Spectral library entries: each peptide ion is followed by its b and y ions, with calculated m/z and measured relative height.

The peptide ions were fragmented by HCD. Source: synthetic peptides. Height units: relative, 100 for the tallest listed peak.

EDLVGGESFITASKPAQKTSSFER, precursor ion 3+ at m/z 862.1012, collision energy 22
175.119	2	y1
245.077	26	b2
313.151	1	y5++
358.161	65	b3
427.722	1	y7++
451.230	1	y3
457.229	23	b4
514.251	4	b5
527.270	1	y9++
571.272	2	b6
575.796	7	y10++
625.294	1	y5
639.844	3	y11++
683.360	4	y12++
700.315	4	b7
718.878	5	y13++
726.342	2	y6
769.402	13	y14++
787.347	2	b8
825.944	11	y15++
854.437	1	y7
899.478	8	y16++
934.415	1	b9
942.994	16	y17++
1007.516	5	y18++
1036.026	18	y19++
1047.499	1	b10
1064.537	100	y20++
1114.071	24	y21++
1150.585	4	y10
1170.613	3	y22++
1365.712	1	y12

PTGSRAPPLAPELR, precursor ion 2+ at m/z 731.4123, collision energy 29
175.119	46	y1
199.108	4	b2
288.203	100	y2
474.767	6	b10++
499.262	21	b5
514.298	6	y4
570.299	12	b6
587.814	5	b12++
877.489	4	b9
892.525	52	y8
948.526	35	b10
963.562	25	y9
1174.621	78	b12
1287.706	16	b13

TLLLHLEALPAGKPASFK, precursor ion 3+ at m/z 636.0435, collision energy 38
147.113	14	y1
215.139	38	b2
275.155	1	y5++
294.181	9	y2
328.223	16	b3
339.203	1	y6++
346.229	2	b6++
381.213	15	y3
410.750	1	b7++
441.307	3	b4
446.269	1	b8++
451.758	25	y9++
452.250	16	y4
549.303	100	y5
578.366	26	b5
677.398	25	y6
691.450	16	b6
733.412	2	y14++
734.420	27	y7
805.457	27	y8
820.493	28	b7
891.530	38	b8
902.509	44	y9
1004.614	7	b9
1015.594	3	y10
1086.631	1	y11
1215.673	3	y12
1328.757	1	y13

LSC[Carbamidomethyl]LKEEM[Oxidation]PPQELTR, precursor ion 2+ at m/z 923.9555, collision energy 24
175.119	9	y1
276.167	5	y2
361.154	18	b3
389.251	8	y3
474.238	17	b4
518.293	5	y4
602.333	7	b5
687.340	13	y11++
731.376	16	b6
743.405	8	y6
743.882	7	y12++
823.897	26	y13++
840.457	100	y7
860.418	27	b7
867.413	17	y14++
987.493	24	y8
1007.454	48	b8
1116.535	25	y9
1245.578	40	y10
1329.618	3	b11
1373.673	13	y11
1486.757	4	y12
1571.744	4	b13

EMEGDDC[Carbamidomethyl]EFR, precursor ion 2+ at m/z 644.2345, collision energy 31
175.119	18	y1
261.090	16	b2
322.187	32	y2
363.647	2	y5++
390.133	1	b3
421.161	2	y6++
451.230	16	y3
514.193	1	y8++
611.261	39	y4
726.288	44	y5
841.315	24	y6
898.336	100	y7
1027.379	69	y8
1158.419	3	y9